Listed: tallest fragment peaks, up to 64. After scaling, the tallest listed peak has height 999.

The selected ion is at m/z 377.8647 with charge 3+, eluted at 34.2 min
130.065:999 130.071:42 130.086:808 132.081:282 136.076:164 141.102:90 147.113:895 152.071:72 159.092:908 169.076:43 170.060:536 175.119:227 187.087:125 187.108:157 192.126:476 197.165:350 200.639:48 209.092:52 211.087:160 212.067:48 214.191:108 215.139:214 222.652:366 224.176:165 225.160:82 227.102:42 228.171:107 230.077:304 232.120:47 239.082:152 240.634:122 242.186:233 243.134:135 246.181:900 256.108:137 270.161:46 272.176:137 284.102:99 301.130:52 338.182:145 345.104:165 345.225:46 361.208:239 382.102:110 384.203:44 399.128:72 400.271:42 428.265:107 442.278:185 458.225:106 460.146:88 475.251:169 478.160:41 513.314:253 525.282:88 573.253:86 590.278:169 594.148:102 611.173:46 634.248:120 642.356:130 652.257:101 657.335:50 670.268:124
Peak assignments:
- y1, 147.11
- y2, 246.18
- y3, 361.21
- y4, 475.25
- y5, 590.28
- b2, 242.19
- b3, 428.27
- b5, 657.34
- y1-NH3, 130.09
- y2-H2O, 228.17
- y4-NH3, 458.23
- y5-NH3, 573.25
- b2-H2O, 224.18
- b2-NH3, 225.16
- b4-NH3, 525.28
- a2, 214.19
- a3, 400.27
- int ND, 230.08
- int WN, 301.13
- int DND, 345.10
- immonium W, 159.09
Proposed peptide: KIWNDNDVK, 0.99
Mods: none
Formula: C50H78N14O16
Error: +0.2 ppm
Bond coverage: 7 of 8
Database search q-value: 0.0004
Organism: Cajanus cajan
Stretches of unproven order: K1-I2

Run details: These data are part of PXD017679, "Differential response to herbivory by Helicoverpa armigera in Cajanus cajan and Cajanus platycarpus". Source organism: Cajanus cajan. Sample conditions: material: leaf. The proteins underwent trypsin digestion. Mass spectrometer: Q Exactive HF.